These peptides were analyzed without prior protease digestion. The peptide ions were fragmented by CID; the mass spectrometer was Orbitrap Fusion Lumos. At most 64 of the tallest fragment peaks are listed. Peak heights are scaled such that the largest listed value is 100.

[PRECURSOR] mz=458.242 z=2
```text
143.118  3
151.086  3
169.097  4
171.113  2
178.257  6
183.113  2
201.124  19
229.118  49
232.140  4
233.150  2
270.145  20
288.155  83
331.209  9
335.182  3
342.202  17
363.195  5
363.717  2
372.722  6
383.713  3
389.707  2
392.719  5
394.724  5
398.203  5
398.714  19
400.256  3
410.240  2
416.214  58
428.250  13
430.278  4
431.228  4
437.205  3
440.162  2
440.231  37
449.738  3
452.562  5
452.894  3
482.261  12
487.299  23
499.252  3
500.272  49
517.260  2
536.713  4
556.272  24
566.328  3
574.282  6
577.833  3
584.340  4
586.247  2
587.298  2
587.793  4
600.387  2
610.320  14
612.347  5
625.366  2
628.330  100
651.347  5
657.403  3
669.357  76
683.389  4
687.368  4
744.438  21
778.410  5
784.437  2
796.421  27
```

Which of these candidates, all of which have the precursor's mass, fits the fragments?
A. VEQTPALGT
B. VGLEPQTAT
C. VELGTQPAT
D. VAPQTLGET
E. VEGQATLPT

C
The counts of b and y ions that match are 3 for A, 2 for B, 10 for C, 2 for D and 3 for E.

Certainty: 99%
Interpreted peaks: b6 = 628.330 | y3 = 288.155 | y7-18 = 669.357 | y4 = 416.214 | b5 = 500.272 | b2 = 229.118 | b8 = 796.421 | y6-18 = 556.272 | y3-18 = 270.145 | a2 = 201.124 | b3 = 342.202 | b6-18 = 610.320 | b5-18 = 482.261 | y6 = 574.282 | y4-18 = 398.203 | b8-18 = 778.410 | y7 = 687.368 | int. PA = 169.097 | y5-18 = 499.252 | int. LG-28 = 143.118 | y5 = 517.260 | int. LG = 171.113